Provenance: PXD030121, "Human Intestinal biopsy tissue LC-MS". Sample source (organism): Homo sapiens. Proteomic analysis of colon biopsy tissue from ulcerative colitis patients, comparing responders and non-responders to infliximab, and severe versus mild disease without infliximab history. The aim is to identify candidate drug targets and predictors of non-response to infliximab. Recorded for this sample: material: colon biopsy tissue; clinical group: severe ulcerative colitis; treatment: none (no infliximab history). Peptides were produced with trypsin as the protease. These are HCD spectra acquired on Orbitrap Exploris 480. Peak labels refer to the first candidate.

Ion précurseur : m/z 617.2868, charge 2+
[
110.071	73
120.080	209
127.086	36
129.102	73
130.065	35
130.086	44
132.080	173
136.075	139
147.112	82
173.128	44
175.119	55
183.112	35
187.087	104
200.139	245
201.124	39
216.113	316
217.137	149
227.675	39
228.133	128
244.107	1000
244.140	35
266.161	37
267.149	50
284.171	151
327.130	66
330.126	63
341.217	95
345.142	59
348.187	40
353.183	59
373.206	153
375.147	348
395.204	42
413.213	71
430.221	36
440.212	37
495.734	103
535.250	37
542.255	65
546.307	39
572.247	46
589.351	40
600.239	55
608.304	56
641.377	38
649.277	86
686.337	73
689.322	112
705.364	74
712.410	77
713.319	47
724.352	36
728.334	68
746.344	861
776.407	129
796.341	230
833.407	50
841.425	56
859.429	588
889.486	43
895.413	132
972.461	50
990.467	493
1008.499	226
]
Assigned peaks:
110.071,Imm-H
120.080,Imm-F
129.102,y1-H2O
130.086,y1-NH3
147.112,y1
216.113,a2
244.107,b2
266.161,y2-H2O
284.171,y2
375.147,b3
395.204,y3-H2O
413.213,y3
430.221,y7 2+
495.734,y8 2+
542.255,y4
689.322,y5
728.334,y6-H2O
746.344,y6
841.425,y7-H2O
859.429,y7
972.461,y8-H2O
990.467,y8
Interpretation: GWMIGFEEHK
Conf.: confident, 99%
Calculated mass: 1232.5648 Da | Precursor error: -4.7 ppm | Share of listed intensity explained: 59% | Cleavages seen: 8 of 9 | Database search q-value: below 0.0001 | From protein: Dysferlin (DYSF, O75923) | Stretches of unproven order: G1-W2